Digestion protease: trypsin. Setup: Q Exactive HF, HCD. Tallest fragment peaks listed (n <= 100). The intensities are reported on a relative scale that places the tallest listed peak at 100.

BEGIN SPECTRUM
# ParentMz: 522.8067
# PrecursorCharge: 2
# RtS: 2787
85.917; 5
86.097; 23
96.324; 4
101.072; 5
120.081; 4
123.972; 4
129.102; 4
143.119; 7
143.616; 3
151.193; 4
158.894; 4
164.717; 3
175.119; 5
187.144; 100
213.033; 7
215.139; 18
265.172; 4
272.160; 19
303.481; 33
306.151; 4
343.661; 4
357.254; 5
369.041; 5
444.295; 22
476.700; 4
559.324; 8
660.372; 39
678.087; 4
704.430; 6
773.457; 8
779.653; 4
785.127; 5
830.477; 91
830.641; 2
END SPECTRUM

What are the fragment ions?
175.119 → y1
444.295 → y4
559.324 → y5
660.372 → y6
773.457 → y7
830.477 → y8
215.139 → b2
272.160 → b3
187.144 → a2
86.097 → immonium L/I

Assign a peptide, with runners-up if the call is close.
TLGITDGLVR
ID confidence: 99%
Lower-ranked matches: none found

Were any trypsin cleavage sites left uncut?
No site was missed.